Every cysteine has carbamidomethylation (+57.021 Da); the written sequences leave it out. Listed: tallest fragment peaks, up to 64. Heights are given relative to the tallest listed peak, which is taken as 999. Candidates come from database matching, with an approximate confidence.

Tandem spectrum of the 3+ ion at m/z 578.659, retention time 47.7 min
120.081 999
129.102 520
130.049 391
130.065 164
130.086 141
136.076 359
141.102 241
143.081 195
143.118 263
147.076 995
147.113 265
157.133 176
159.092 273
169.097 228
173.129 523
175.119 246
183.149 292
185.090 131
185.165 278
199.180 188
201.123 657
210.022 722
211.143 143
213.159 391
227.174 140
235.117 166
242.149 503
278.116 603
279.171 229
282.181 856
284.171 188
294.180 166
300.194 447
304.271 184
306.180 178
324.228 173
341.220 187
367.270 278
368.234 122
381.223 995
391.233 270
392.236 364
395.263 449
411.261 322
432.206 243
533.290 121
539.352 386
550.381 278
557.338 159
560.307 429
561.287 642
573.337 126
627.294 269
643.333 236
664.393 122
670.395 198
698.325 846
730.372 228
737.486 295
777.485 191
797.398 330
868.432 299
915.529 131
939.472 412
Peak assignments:
- y1, 147.113
- y2, 284.171
- y3, 381.223
- y5, 627.294
- y6, 698.325
- y7, 797.398
- y8, 868.432
- y9, 939.472
- b2, 169.097
- b3, 282.181
- b4, 395.263
- y1-18, 129.102
- y1-17, 130.086
- y11-18(2+), 561.287
- b8-18, 777.485
- a2, 141.102
- a4, 367.270
- int AAV, 242.149
- int PLL, 324.228
Candidates:
1. APLLLSSIAAVAMDPHK, 99%
Modified residues: none
Calculated monoisotopic mass: 1732.9546 Da
Bond coverage: 11 of 16
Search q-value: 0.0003
Protein match: WD domain, G-beta repeat-containing protein (TGGT1_312260, S7UTH0)
Residues: 352-368
Taxon: Toxoplasma gondii
Residues the ladder does not order: A1-P2, L5-I8, M13-D14

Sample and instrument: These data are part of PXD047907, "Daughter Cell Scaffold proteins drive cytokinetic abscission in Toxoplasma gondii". This one is from Toxoplasma gondii GT1. Recorded for this sample: material: tachyzoites. Proteolysis: trypsin. Spectra were acquired on Q Exactive.